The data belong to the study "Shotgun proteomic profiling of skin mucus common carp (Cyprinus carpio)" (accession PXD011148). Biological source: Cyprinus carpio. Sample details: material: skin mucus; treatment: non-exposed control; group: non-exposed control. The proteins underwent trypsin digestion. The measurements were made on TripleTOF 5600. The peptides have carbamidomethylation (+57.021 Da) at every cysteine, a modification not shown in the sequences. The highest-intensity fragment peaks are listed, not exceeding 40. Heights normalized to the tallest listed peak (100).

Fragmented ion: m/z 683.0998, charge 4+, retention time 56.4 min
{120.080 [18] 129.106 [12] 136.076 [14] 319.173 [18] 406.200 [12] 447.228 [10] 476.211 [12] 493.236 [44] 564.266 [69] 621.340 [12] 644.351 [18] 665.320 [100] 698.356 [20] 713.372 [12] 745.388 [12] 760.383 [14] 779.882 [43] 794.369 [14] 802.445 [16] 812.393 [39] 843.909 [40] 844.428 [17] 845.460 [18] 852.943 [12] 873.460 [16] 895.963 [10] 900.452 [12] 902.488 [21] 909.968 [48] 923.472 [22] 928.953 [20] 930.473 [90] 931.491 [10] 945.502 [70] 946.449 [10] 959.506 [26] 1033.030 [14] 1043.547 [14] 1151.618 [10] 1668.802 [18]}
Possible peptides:
  GGRPLYTGAGLQYVRDNVFTASSGSR, probability 0.99
Modified residues: none | Molecular formula: C118H185N37O38 | Calculated mass: 2728.3681 Da | Precursor error: +0.7 ppm | Explained intensity: 80% | Observed mass: 2728.370 Da
Peak annotations:
y3 +GSR	319.173
y4 +S	406.200
y5 +S	493.236
y6 +A	564.266
y7 +T	665.320
y8 +F	812.393
y13 2+	698.356
y14 2+ +Y	779.882
y15 2+ +Q	843.909
y16 2+ +L	900.452
y17 2+ +G	928.953
b6	644.351
b7 +T	745.388
b9 +GA	873.460
b10 +G	930.473
b11 +L	1043.547
b16 2+	852.943
b17 2+ +N	909.968
b18 2+ +V	959.506
b19 2+ +F	1033.030
y5-NH3	476.211
y8-H2O	794.369
y9-H2O 2+	447.228
y15-H2O	1668.802
b16-NH3 2+	844.428
a9	845.460
a10	902.488
imm. F	120.080
imm. Y	136.076